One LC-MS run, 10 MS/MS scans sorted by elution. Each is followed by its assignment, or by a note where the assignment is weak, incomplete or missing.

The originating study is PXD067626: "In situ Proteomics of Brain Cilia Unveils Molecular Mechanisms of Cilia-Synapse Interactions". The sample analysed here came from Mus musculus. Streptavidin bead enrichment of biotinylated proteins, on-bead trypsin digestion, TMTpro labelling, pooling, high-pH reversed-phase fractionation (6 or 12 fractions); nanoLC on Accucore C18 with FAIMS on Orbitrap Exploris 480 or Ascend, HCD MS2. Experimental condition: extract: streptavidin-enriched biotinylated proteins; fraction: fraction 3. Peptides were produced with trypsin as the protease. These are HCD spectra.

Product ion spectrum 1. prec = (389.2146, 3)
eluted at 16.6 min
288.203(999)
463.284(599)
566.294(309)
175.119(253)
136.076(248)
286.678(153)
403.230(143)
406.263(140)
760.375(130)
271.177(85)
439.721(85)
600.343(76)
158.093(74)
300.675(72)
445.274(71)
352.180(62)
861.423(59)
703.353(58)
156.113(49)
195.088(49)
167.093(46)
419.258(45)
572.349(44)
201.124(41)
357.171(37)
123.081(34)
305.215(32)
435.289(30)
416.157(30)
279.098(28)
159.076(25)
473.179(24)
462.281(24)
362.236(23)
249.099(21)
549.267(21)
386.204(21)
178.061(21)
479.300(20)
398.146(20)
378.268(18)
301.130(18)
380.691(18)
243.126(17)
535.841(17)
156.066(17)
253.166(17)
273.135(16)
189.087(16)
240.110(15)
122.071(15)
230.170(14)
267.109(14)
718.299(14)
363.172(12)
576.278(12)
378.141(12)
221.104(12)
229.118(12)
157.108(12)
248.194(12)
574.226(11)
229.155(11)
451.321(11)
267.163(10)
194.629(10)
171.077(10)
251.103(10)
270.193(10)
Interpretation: [TMTpro]-TGHYDLR
Probability: 0.99
Fragment annotation: 136.076 (Y immonium), 157.108 (y1-H2O), 158.093 (y1-NH3), 167.093 (int(GH-CO)), 175.119 (y1), 195.088 (int(GH)), 201.124 (int(DL-CO)), 229.118 (int(DL)), 251.103 (int(YD-CO)), 270.193 (y2-H2O), 271.177 (y2-NH3), 273.135 (int(HY-CO)), 279.098 (int(YD)), 288.203 (y2), 300.675 (b3++), 301.130 (int(HY)), 305.215 (cleaved tag), 352.180 (y5++), 378.268 (a1), 380.691 (y6++), 386.204 (y3-NH3), 403.230 (y3), 406.263 (b1), 416.157 (int(HYD)), 435.289 (a2), 439.721 (b5++), 445.274 (b2-H2O), 463.284 (b2), 473.179 (int(GHYD)), 549.267 (y4-NH3), 566.294 (y4), 572.349 (a3), 600.343 (b3), 703.353 (y5), 760.375 (y6)

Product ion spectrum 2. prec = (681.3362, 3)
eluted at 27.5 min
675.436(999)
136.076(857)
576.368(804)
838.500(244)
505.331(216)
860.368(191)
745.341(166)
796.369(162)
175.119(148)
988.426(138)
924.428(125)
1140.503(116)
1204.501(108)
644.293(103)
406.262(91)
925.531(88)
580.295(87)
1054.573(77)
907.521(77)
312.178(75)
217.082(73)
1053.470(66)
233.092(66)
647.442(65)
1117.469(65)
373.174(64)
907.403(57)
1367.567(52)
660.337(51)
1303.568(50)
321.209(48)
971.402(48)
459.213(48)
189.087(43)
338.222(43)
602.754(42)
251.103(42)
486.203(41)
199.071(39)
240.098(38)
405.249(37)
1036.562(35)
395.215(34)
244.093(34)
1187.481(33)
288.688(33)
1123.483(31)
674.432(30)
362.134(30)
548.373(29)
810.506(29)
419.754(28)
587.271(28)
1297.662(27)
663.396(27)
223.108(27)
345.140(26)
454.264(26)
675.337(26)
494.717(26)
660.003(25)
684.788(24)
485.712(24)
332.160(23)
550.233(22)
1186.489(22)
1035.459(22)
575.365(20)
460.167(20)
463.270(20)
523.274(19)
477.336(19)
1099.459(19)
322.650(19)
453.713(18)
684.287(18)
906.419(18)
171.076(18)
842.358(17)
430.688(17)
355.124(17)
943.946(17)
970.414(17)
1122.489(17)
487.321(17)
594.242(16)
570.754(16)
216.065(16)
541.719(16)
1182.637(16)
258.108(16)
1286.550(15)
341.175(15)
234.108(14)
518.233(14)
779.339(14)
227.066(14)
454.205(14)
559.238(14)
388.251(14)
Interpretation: [TMTpro]-TVAVYSEQDTGQM[Oxidation]HR
Probability: 0.99
Fragment annotation: 136.076 (Y immonium), 175.119 (y1), 189.087 (int(SE-CO)), 199.071 (int(SE-H2O)), 217.082 (int(SE)), 223.108 (int(YS-CO)), 233.092 (int(YS-H2O)), 240.098 (int(EQ-H2O)), 244.093 (int(QD)), 251.103 (int(YS)), 258.108 (int(EQ)), 312.178 (y2), 322.650 (y5++), 341.175 (y6-CH4SO++), 345.140 (int(SEQ)), 373.174 (y6++), 395.215 (y3-CH4SO), 406.262 (b1), 430.688 (y7++), 459.213 (y3), 460.167 (int(SEQD)), 477.336 (a2), 485.712 (y8-H2O++), 486.203 (y8-NH3++), 487.321 (b2-H2O), 494.717 (y8++), 505.331 (b2), 523.274 (y4-CH4SO), 548.373 (a3), 550.233 (y9-H2O++), 559.238 (y9++), 570.754 (y10-CH4SO++), 576.368 (b3), 580.295 (y5-CH4SO), 587.271 (y4), 594.242 (y10-NH3++), 602.754 (y10++), 644.293 (y5), 647.442 (a4), 660.003 (parent-CH4SO+++), 660.337 (parent-CH4SO+++ isotope), 675.337 (parent-H2O+++), 675.436 (b4), 684.287 (y11++), 684.788 (y11++ isotope), 745.341 (y6), 796.369 (y7-CH4SO), 810.506 (a5), 838.500 (b5), 842.358 (y7-H2O), 860.368 (y7), 907.521 (b6-H2O), 924.428 (y8-CH4SO), 925.531 (b6), 970.414 (y8-H2O), 971.402 (y8-NH3), 988.426 (y8), 1036.562 (b7-H2O), 1053.470 (y9-CH4SO), 1054.573 (b7), 1099.459 (y9-H2O), 1117.469 (y9), 1140.503 (y10-CH4SO), 1182.637 (b8), 1186.489 (y10-H2O), 1187.481 (y10-NH3), 1204.501 (y10), 1297.662 (b9), 1303.568 (y11-CH4SO), 1367.567 (y11)

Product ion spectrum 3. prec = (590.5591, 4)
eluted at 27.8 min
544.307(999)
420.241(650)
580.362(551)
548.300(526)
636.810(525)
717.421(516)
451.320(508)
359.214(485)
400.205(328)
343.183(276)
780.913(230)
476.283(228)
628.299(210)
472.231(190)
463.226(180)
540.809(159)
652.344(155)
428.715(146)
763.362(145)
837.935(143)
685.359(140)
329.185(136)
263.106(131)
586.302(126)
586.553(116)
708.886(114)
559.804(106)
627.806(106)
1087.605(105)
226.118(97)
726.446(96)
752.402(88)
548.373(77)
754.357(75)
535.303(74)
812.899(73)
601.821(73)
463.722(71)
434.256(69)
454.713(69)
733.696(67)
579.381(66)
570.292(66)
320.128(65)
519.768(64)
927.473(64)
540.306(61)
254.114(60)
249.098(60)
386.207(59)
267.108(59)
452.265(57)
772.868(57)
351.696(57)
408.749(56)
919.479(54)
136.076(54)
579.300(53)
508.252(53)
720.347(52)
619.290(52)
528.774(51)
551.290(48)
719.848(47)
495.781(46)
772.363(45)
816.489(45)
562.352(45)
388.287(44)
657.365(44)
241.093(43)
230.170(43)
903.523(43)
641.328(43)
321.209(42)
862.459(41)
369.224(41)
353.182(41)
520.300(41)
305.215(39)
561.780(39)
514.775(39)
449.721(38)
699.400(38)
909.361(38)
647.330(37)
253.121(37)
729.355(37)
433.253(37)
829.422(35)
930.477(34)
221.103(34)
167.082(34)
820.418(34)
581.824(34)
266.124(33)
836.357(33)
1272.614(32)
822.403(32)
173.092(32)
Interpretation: [TMTpro]-DQHNGSLTDPSSVHEK[TMTpro]
Probability: 0.99
Fragment annotation: 249.098 (int(HE-H2O)), 266.124 (int(QH)), 267.108 (int(HE)), 305.215 (cleaved tag), 343.183 (b3++), 359.214 (y3++), 400.205 (b4++), 408.749 (y4++), 420.241 (b1), 428.715 (b5++), 451.320 (y1), 452.265 (y5++), 463.226 (b6-H2O++), 463.722 (b6-NH3++), 472.231 (b6++), 495.781 (y6++), 508.252 (int(PSSVH)), 519.768 (b7-H2O++), 520.300 (a2), 528.774 (b7++), 535.303 (y7-H2O++), 544.307 (y7++), 548.300 (b2), 562.352 (y2-H2O), 570.292 (b8-H2O++), 579.300 (b8++), 580.362 (y2), 586.302 (parent-NH3++++), 586.553 (parent-NH3++++ isotope), 601.821 (y8++), 627.806 (b9-H2O++), 628.299 (b9-NH3++), 636.810 (b9++), 647.330 (y15+++), 652.344 (y9++), 657.365 (a3), 685.359 (b3), 708.886 (y10++), 717.421 (y3), 719.848 (b11-H2O++), 720.347 (b11-H2O++ isotope), 752.402 (y11++), 763.362 (b12-H2O++), 772.363 (b12++), 772.868 (b12++ isotope), 780.913 (y12++), 812.899 (b13-H2O++), 816.489 (y4), 829.422 (y13-NH3++), 837.935 (y13++), 903.523 (y5), 1087.605 (y7), 1272.614 (b9)

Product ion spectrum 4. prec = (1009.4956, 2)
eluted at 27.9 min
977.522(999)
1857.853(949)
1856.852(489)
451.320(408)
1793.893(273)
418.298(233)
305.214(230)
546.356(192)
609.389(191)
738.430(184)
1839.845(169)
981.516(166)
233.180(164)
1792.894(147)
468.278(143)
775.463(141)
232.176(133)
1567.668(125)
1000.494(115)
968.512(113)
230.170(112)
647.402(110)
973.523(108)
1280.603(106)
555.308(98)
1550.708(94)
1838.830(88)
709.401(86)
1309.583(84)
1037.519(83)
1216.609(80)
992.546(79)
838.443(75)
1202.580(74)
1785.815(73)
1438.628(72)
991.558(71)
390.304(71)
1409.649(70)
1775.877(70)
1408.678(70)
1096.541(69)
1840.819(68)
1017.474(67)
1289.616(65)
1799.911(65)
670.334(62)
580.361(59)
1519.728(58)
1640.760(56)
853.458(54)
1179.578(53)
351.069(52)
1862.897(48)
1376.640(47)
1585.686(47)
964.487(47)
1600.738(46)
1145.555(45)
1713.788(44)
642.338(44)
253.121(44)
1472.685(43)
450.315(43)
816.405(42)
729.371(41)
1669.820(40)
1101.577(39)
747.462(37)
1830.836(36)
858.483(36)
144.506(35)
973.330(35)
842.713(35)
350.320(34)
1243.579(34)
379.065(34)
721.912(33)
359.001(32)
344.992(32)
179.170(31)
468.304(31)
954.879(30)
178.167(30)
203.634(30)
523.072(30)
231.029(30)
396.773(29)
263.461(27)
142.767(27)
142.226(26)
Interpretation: [TMTpro]-YSSSSGGSYEEEK[TMTpro]
Probability: 0.99
Fragment annotation: 305.214 (cleaved tag), 451.320 (y1), 468.278 (b1), 555.308 (b2), 580.361 (y2), 642.338 (b3), 709.401 (y3), 729.371 (b4), 816.405 (b5), 838.443 (y4), 1000.494 (parent-H2O++), 1017.474 (b8), 1145.555 (y7), 1202.580 (y8), 1289.616 (y9), 1309.583 (b10), 1376.640 (y10), 1438.628 (b11), 1550.708 (y12), 1567.668 (b12)

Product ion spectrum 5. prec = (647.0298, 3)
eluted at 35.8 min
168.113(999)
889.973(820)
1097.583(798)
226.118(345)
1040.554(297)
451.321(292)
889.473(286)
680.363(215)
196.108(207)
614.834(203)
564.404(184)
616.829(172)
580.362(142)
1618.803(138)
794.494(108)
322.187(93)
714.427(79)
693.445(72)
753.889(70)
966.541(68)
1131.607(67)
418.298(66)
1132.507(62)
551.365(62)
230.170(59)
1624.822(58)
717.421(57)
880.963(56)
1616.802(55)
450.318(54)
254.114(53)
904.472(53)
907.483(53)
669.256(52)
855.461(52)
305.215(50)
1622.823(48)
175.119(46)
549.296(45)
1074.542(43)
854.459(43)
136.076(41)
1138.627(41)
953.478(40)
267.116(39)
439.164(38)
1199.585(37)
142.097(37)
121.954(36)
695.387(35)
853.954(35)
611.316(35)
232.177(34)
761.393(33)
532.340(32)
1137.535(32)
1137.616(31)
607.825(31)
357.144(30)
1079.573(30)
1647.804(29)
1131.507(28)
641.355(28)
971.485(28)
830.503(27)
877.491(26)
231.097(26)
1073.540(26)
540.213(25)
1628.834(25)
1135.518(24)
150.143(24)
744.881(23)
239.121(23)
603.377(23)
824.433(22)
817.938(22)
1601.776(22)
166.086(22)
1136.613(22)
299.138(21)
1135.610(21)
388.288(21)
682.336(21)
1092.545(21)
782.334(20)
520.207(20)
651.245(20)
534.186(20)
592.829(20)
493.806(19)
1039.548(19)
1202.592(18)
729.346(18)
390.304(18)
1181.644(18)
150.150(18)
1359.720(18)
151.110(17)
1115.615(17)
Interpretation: [TMTpro]-INANIREEDEK[TMTpro]
Probability: 0.90
Fragment annotation: 305.215 (cleaved tag), 390.304 (a1), 418.298 (b1), 451.321 (y1), 493.806 (b6++), 532.340 (b2), 580.362 (y2), 603.377 (b3), 641.355 (parent-NH3+++), 680.363 (b9++), 695.387 (y3), 717.421 (b4), 744.881 (b10++), 761.393 (y10++), 824.433 (y4), 830.503 (b5), 953.478 (y5), 1092.545 (y6-NH3), 1359.720 (b9)

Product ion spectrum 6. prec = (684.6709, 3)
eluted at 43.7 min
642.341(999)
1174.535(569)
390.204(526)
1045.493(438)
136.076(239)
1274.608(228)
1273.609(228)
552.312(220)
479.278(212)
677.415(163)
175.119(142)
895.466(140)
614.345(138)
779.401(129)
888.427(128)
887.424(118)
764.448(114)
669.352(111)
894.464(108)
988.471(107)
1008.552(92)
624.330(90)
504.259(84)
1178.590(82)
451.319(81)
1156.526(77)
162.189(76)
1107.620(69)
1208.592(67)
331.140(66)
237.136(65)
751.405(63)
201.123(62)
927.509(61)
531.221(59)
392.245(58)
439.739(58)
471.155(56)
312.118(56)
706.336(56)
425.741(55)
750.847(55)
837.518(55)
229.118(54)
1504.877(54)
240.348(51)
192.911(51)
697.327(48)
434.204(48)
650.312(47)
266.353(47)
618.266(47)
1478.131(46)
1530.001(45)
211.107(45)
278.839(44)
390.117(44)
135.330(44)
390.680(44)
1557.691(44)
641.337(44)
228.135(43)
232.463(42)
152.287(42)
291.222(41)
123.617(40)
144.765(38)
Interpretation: [TMTpro]-SSYHVEGTGYDTYLR
Probability: 0.99
Fragment annotation: 136.076 (Y immonium), 175.119 (y1), 201.123 (int(VE-CO)), 211.107 (int(VE-H2O)), 229.118 (int(VE)), 237.136 (int(HV)), 390.204 (b4++), 392.245 (b1), 439.739 (b5++), 479.278 (b2), 504.259 (b6++), 552.312 (y4), 614.345 (a3), 624.330 (b3-H2O), 642.341 (b3), 650.312 (y5-NH3), 697.327 (y12-NH3++), 750.847 (b11++), 751.405 (a4), 779.401 (b4), 887.424 (y7), 888.427 (y7 isotope), 988.471 (y8), 1045.493 (y9), 1156.526 (y10-H2O), 1174.535 (y10), 1273.609 (y11), 1274.608 (y11 isotope)

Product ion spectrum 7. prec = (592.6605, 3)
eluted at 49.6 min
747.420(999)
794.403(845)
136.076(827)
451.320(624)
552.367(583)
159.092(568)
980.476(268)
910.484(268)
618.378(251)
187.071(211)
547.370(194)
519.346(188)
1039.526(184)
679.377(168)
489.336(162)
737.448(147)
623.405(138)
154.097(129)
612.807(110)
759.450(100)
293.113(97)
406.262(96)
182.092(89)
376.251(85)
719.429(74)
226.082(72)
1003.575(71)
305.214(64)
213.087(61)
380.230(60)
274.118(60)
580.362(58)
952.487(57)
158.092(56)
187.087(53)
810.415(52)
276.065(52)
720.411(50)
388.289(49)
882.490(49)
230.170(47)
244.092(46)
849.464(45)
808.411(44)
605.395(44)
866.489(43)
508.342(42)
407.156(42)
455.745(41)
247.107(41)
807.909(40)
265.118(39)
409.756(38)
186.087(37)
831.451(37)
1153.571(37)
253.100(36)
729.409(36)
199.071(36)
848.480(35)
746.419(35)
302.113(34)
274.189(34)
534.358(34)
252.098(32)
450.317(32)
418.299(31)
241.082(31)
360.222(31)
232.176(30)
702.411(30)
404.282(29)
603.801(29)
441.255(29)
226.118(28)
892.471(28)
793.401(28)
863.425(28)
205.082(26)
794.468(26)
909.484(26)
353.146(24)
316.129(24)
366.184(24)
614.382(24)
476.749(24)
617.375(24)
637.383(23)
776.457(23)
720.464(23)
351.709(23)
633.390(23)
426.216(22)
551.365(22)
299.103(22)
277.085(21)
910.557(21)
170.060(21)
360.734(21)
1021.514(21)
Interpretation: [TMTpro]-ALEEYENATK[TMTpro]
Probability: 0.99
Fragment annotation: 136.076 (Y immonium), 158.092 (int(NA-CO)), 186.087 (int(NA)), 226.082 (int(EN-H2O)), 244.092 (int(EN)), 265.118 (int(EY-CO)), 293.113 (int(EY)), 305.214 (cleaved tag), 360.222 (y4-H2O++), 376.251 (b1), 407.156 (int(YEN)), 451.320 (y1), 489.336 (b2), 534.358 (y2-H2O), 552.367 (y2), 605.395 (y3-H2O), 618.378 (b3), 623.405 (y3), 719.429 (a4), 729.409 (b4-H2O), 737.448 (y4), 747.420 (b4), 848.480 (y5-H2O), 849.464 (y5-NH3), 866.489 (y5), 882.490 (a5), 892.471 (b5-H2O), 910.484 (b5), 1021.514 (b6-H2O), 1039.526 (b6), 1153.571 (b7)

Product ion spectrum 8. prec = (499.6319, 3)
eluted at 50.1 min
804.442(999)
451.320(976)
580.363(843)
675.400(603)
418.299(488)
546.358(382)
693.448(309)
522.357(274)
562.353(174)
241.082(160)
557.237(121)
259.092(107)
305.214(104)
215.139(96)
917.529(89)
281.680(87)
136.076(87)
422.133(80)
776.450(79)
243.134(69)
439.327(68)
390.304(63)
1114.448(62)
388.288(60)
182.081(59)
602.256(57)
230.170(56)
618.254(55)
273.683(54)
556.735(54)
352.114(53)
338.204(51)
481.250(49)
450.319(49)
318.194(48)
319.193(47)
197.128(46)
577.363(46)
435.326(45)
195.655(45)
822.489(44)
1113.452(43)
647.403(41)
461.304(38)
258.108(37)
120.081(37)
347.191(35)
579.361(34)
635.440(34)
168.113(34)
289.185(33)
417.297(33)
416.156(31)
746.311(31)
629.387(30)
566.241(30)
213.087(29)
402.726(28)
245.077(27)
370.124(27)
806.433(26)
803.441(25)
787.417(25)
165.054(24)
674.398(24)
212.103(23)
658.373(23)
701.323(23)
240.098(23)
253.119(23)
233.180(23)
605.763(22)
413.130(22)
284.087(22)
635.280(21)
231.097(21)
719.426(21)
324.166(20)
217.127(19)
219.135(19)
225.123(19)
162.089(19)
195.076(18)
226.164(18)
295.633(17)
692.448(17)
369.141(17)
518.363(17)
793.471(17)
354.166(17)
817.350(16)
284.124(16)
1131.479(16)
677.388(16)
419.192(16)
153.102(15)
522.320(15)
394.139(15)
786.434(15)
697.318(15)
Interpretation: [TMTpro]-IQEELEK[TMTpro]
Probability: 0.50
Runners-up: [TMTpro]-LQEELEK[TMTpro] (confidence 0.50)
Leucine and isoleucine cannot be told apart here.
Fragment annotation (first sequence): 215.139 (int(EL-CO)), 225.123 (int(EL-H2O)), 226.164 (y1++), 231.097 (int(EE-CO)), 240.098 (int(QE-H2O)), 241.082 (int(EE-H2O)), 243.134 (int(EL)), 258.108 (int(QE)), 259.092 (int(EE)), 281.680 (y2-H2O++), 305.214 (cleaved tag), 390.304 (a1), 418.299 (b1), 451.320 (y1), 518.363 (a2), 546.358 (b2), 562.353 (y2-H2O), 580.363 (y2), 647.403 (a3), 658.373 (b3-NH3), 675.400 (b3), 693.448 (y3), 776.450 (a4), 786.434 (b4-H2O), 787.417 (b4-NH3), 804.442 (b4), 822.489 (y4), 917.529 (b5)

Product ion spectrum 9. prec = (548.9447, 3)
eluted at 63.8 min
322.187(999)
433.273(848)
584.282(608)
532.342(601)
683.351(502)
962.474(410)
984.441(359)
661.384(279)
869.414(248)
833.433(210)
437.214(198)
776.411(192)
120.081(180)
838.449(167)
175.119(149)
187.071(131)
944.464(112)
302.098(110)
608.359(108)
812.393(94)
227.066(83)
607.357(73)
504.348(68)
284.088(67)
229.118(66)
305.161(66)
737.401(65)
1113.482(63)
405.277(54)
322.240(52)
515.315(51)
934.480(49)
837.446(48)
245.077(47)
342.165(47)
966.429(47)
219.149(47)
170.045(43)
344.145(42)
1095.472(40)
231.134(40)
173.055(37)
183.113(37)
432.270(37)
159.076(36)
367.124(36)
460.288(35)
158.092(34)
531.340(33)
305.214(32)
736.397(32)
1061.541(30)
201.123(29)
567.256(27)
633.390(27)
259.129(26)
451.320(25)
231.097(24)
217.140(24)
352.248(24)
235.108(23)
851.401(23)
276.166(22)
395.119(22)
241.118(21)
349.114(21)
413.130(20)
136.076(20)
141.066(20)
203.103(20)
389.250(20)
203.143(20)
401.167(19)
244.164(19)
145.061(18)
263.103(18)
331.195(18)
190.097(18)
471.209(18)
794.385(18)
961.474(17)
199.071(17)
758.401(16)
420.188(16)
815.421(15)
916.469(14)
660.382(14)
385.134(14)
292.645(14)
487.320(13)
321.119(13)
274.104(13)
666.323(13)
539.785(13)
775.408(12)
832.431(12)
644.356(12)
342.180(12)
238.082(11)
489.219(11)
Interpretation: [TMTpro]-QVEDGEVFDFR
Probability: 0.99
Fragment annotation: 120.081 (F immonium), 145.061 (int(DG-CO)), 158.092 (y1-NH3), 159.076 (int(GE-CO)), 173.055 (int(DG)), 175.119 (y1), 187.071 (int(GE)), 201.123 (int(VE-CO)), 227.066 (int(ED-H2O)), 229.118 (int(VE)), 235.108 (int(FD-CO)), 245.077 (int(ED)), 263.103 (int(FD)), 284.088 (int(EDG-H2O)), 292.645 (y4++), 302.098 (int(EDG)), 305.161 (y2-NH3), 305.214 (cleaved tag), 322.187 (y2), 342.180 (y5++), 344.145 (int(VED)), 401.167 (int(VEDG)), 405.277 (a1), 420.188 (y3-NH3), 433.273 (b1), 437.214 (y3), 504.348 (a2), 515.315 (b2-NH3), 532.342 (b2), 567.256 (y4-NH3), 584.282 (y4), 633.390 (a3), 644.356 (b3-NH3), 661.384 (b3), 666.323 (y5-NH3), 683.351 (y5), 758.401 (b4-H2O), 776.411 (b4), 794.385 (y6-H2O), 812.393 (y6), 815.421 (b5-H2O), 833.433 (b5), 851.401 (y7-H2O), 869.414 (y7), 934.480 (a6), 944.464 (b6-H2O), 962.474 (b6), 966.429 (y8-H2O), 984.441 (y8), 1061.541 (b7), 1095.472 (y9-H2O), 1113.482 (y9)

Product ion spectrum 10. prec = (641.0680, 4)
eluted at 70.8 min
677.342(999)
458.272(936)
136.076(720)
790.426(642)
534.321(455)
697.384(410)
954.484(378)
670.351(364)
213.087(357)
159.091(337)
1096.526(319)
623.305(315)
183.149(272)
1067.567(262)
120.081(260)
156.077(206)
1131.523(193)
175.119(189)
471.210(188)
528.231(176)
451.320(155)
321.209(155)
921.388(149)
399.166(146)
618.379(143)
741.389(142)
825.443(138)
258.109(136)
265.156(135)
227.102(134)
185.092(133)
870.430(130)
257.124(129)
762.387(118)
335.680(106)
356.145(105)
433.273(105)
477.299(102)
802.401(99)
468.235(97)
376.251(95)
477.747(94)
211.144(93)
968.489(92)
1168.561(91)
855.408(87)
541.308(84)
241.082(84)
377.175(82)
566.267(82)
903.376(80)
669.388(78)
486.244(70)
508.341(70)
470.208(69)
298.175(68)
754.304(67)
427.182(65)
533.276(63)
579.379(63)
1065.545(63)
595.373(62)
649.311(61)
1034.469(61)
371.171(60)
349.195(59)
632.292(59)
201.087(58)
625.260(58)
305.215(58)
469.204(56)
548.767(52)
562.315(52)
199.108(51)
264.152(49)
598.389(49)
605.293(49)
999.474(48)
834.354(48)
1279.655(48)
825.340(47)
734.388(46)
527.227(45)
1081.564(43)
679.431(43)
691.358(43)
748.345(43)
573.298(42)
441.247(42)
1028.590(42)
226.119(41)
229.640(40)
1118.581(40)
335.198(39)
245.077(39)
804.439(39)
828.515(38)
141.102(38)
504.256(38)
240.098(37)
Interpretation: [TMTpro]-ATGYQELPDWPEEAPDPSVR
Probability: 0.99
Fragment annotation: 136.076 (Y immonium), 159.091 (W immonium), 175.119 (y1), 229.640 (y4++), 305.215 (cleaved tag), 335.680 (y6++), 356.145 (int(PEE)), 376.251 (b1), 399.166 (int(PDW)), 427.182 (int(PEEA)), 441.247 (y4-NH3), 458.272 (y4), 477.299 (b2), 534.321 (b3), 548.767 (y10++), 573.298 (y5), 625.260 (int(PDWPE)), 669.388 (a4), 670.351 (y6), 697.384 (b4), 741.389 (y7), 754.304 (int(PDWPEE)), 825.443 (b5), 870.430 (y8), 954.484 (b6), 999.474 (y9), 1034.469 (y18-NH3++), 1067.567 (b7), 1096.526 (y10), 1279.655 (b9)